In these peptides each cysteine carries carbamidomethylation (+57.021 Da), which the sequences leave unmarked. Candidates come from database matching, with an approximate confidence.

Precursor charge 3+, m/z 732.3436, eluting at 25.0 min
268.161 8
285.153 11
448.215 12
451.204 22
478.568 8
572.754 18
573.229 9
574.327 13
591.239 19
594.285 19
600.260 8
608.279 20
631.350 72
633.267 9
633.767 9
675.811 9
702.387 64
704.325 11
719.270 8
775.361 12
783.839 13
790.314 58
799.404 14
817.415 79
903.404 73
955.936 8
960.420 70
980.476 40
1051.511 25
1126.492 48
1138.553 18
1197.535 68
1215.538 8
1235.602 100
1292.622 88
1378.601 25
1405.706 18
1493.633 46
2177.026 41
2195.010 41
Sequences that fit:
* CGDRETAIGPSAYDAGTQAVR (0.99)
Modifications: only the fixed ones
Mass error: +0.8 ppm
Bond coverage: 11 of 20
Organism: Caulobacter vibrioides
Precursor neutral mass: 2194.009 Da
Order not fixed by the main ion series: C1-T6, T17-R21
Peak annotations: {"574.327": "y5", "631.350": "y6 +G", "702.387": "y7 +A", "817.415": "y8 +D", "980.476": "y9 +Y", "1051.511": "y10 +A", "1138.553": "y11 +S", "1235.602": "y12 +P", "1292.622": "y13 +G", "1405.706": "y14 +I", "719.270": "b6", "790.314": "b7 +A", "903.404": "b8 +I", "960.420": "b9 +G", "572.754": "b11++ +PS", "1215.538": "b12 +A", "608.279": "b12++", "1378.601": "b13 +Y", "1493.633": "b14 +D", "799.404": "y8-H2O", "1126.492": "b11-H2O", "1197.535": "b12-H2O", "2195.010": "parent"}

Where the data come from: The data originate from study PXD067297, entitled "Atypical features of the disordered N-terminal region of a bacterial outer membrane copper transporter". The sample was sourced from Caulobacter vibrioides NA1000. Digestion enzyme: trypsin. Instrument = timsTOF Pro.